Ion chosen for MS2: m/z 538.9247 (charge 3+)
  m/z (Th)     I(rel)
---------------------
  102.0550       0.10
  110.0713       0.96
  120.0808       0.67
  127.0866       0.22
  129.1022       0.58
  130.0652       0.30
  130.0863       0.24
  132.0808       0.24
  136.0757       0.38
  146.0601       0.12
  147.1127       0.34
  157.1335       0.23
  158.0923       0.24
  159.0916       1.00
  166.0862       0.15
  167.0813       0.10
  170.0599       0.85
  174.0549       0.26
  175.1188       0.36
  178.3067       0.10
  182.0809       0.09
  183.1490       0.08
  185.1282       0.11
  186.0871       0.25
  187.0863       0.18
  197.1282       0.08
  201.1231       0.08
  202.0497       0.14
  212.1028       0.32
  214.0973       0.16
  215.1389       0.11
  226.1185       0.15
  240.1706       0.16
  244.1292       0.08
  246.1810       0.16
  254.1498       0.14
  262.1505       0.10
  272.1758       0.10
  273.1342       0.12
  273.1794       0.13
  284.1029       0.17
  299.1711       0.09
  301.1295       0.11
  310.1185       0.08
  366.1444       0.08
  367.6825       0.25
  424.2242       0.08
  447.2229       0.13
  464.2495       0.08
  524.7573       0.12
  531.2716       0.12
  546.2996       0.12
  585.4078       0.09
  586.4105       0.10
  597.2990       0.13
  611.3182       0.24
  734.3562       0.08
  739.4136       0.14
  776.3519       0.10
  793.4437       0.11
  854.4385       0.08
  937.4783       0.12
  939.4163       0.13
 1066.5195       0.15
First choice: WNAIEM[Oxidation]DKFW[Dioxidation]VK, probable, 90%
Modifications: oxidation on M6 and dioxidation on W10 | Molecular formula: C75H107N17O21S | Monoisotopic mass: 1613.7548 Da | Cleavages seen: 7 of 11 | Stretches of unproven order: W1-N2, A3-M6
Peak identities: 102.0550 -> imm E | 120.0808 -> imm F | 129.1022 -> y(1)-H2O | 130.0863 -> y(1)-NH3 | 147.1127 -> y(1) | 159.0916 -> imm W | 246.1810 -> y(2) | 273.1342 -> a(2) | 284.1029 -> b(2)-NH3 | 299.1711 -> NAI internal | 301.1295 -> b(2) | 447.2229 -> y(3)-NH3 | 464.2495 -> y(3) | 611.3182 -> y(4) | 739.4136 -> y(5) | 854.4385 -> y(6) | 937.4783 -> y(7)-CH4SO | 1066.5195 -> y(8)-CH4SO

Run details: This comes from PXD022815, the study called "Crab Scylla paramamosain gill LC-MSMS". The analysed material came from Scylla paramamosain. Gill proteins extracted with 8 M urea and sonication, cleaned up, separated by SDS-PAGE in five fractions, in-gel trypsin digestion, fractions pooled; C18 nanoLC with 194 min gradient on Orbitrap Fusion Lumos, DDA HCD; MaxQuant LFQ. Protease used: trypsin. Note that the data were acquired on Orbitrap Fusion Lumos with HCD fragmentation.